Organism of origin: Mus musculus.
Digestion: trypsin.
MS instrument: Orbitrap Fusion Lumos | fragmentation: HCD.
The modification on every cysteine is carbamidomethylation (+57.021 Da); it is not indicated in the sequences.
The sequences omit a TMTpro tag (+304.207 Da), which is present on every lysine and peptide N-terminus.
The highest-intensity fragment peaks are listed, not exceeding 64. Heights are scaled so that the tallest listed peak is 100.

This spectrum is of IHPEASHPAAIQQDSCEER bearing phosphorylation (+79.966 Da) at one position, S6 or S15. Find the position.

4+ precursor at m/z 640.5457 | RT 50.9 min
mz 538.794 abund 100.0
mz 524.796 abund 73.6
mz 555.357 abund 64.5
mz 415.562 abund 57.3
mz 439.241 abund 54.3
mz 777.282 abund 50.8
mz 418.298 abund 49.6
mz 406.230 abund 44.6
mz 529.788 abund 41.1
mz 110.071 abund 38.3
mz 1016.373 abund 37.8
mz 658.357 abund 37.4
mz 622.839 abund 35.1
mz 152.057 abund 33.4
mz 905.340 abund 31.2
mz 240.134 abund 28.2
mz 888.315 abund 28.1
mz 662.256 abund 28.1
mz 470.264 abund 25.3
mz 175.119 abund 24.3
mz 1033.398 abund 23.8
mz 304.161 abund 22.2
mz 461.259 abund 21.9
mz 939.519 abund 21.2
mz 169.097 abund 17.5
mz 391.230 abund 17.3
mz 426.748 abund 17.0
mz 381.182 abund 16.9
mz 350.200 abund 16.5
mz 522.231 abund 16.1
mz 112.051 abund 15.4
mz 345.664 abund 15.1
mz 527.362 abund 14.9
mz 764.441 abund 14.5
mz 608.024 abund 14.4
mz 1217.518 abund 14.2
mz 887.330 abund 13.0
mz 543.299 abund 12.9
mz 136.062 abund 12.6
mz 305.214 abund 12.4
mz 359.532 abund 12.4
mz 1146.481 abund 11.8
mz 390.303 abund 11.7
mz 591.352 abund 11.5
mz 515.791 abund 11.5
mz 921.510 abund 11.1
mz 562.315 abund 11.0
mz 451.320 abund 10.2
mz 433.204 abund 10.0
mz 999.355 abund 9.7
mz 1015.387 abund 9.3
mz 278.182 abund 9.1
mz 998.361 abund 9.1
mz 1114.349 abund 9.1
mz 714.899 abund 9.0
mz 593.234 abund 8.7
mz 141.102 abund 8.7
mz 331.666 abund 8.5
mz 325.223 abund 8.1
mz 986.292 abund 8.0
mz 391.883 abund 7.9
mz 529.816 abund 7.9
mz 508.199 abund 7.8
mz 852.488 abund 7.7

The modification is assigned to S15: IHPEASHPAAIQQDS[Phospho]CEER. For b9^3+ at 415.562, b10^3+ at 439.241 and b7^2+ at 538.794, S15 gives a match and placement on S6 gives none.

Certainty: almost certain, 99%
Peak identities:
175.119 → y1 +R
304.161 → y2 +E
433.204 → y3 +E
593.234 → y4 +C
418.298 → b1 +I
555.357 → b2 +H
278.182 → b2^2+
391.230 → b4^2+ +PE
852.488 → b5 +A
426.748 → b5^2+
939.519 → b6 +S
470.264 → b6^2+
538.794 → b7^2+ +H
359.532 → b7^3+
391.883 → b8^3+ +P
622.839 → b9^2+ +A
415.562 → b9^3+
658.357 → b10^2+ +A
439.241 → b10^3+
714.899 → b11^2+ +I
662.256 → y5-98
777.282 → y6-98
905.340 → y7-98
986.292 → y7-17
1033.398 → y8-98
1114.349 → y8-17
1146.481 → y9-98
1217.518 → y10-98
921.510 → b6-18
461.259 → b6-18^2+
529.788 → b7-18^2+
390.303 → a1
527.362 → a2
141.102 → int(PA-28)
169.097 → int(PA)
240.134 → int(PAA)
522.231 → int(PEASH)
110.071 → imm(H)
305.214 → intact tag